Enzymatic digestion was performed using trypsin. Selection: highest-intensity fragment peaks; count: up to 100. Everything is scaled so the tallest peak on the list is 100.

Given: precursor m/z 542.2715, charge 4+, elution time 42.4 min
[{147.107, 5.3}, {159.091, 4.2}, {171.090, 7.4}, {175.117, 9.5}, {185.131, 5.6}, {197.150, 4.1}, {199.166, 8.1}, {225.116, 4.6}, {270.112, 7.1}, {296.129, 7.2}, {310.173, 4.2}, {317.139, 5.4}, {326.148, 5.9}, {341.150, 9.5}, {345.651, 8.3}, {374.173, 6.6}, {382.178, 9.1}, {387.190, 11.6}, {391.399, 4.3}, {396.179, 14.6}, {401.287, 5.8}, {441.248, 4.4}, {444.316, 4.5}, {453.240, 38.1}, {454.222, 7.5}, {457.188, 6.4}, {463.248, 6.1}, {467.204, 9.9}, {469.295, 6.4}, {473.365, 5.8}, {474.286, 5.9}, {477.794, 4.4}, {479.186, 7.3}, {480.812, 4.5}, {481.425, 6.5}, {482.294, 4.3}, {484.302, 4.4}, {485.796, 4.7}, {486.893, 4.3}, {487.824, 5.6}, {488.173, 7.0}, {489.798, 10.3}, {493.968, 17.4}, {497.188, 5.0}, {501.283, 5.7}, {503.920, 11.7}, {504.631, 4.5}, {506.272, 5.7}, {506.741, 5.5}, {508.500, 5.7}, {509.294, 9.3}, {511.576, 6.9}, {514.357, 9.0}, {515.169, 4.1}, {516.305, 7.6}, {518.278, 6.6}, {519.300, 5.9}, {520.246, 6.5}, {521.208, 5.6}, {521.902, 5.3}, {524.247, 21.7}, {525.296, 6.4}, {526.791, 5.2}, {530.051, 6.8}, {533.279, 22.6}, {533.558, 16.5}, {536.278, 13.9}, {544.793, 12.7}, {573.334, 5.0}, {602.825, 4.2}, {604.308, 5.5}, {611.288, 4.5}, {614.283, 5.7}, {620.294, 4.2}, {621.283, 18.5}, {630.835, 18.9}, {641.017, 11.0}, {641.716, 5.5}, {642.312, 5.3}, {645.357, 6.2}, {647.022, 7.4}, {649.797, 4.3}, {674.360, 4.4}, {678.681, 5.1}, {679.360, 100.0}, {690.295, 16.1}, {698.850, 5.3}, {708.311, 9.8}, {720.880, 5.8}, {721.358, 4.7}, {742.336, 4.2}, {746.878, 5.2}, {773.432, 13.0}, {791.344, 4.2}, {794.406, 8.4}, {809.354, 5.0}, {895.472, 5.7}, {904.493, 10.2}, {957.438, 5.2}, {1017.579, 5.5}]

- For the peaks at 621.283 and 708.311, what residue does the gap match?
  The step is 87.028; serine (S) has residue mass 87.032 and matches it.

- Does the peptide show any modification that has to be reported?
  None.

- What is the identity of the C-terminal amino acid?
  Arginine, written R.

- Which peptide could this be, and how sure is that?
  SAHGGGPGSTPGDALMKEDLLR
Estimated confidence: 0.99

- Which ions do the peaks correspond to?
  175.12 = y1 | 401.29 = y3 | 516.31 = y4 | 645.36 = y5 | 904.49 = y7 | 1017.58 = y8 | 509.29 = y8^2+ | 630.84 = y11^2+ | 679.36 = y12^2+ | 453.24 = y12^3+ | 467.20 = b6 | 621.28 = b8 | 708.31 = b9 | 809.35 = b10 | 720.88 = y13-18^2+ | 721.36 = y13-17^2+ | 690.30 = b9-18 | 345.65 = b9-18^2+ | 791.34 = b10-18 | 396.18 = b10-18^2+

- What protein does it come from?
  Leucine rich repeat protein (TGME49_313370, A0A125YQX7), residues 1420 to 1441.

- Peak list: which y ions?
  y1, y3, y4, y5, y7, y8, y11 and y12.